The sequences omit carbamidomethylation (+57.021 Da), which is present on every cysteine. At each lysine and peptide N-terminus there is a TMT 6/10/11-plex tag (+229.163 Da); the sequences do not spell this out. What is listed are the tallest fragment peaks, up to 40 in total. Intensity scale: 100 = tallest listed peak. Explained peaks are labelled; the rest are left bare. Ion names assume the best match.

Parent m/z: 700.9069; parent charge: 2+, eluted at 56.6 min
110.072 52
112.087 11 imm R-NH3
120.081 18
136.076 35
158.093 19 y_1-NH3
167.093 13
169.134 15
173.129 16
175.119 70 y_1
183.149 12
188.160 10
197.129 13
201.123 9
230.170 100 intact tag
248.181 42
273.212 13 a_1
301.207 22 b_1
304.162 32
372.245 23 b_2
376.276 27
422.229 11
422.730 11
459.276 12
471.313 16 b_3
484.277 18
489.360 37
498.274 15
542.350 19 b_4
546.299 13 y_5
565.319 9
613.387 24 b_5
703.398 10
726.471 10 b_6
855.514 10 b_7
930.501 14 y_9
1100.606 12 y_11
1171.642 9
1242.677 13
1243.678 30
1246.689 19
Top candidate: AAVAALENLSGR (very high)
Elemental formula: C57[13C]4H106N17[15N]O19 | Calculated mass: 1399.7986 Da | Mass error: +0.4 ppm | Explained intensity: 43% | Bonds covered: 8 of 11 | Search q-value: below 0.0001 | Protein: Carboxysome shell protein CcmP (ccmP, Q31QW7) | Taxon: Synechococcus elongatus | Observed mass: 1399.799 Da | Residues whose order the peaks leave open: N8-G11

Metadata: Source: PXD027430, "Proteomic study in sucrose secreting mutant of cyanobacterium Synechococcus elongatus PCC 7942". The sample was sourced from Synechococcus elongatus PCC 7942 = FACHB-805. Experimental condition: strain: PCC 7942. The protease used was trypsin. The measurements were made on Q Exactive HF.